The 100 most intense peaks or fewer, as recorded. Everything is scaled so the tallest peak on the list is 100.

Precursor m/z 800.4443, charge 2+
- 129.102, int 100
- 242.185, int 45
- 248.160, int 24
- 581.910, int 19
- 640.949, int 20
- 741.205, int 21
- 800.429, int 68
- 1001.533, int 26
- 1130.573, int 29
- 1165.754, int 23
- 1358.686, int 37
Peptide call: LKEVEGIC[Carbamidomethyl]NPIVTK, fairly high
Mods: carbamidomethylation on C8; Molecular formula: C70H122N18O22S; Calculated mass: 1598.8702 Da; Backbone bonds with an ion: 4 of 13; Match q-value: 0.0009; Protein match: Uncharacterized protein (LOC112288048, A9T7Y9); Residues: 622-635; Measured neutral mass: 1598.874 Da
Peak annotations: 129.10 y1-18, 242.19 b2, 248.16 y2, 800.43 prec^2+, 1001.53 y9, 1130.57 y10, 1358.69 y12

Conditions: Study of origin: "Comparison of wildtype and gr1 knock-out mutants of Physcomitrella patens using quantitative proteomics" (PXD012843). Organism: Physcomitrium patens. Proteolysis was carried out with trypsin. The spectra come from Q Exactive, and fragmentation was by HCD.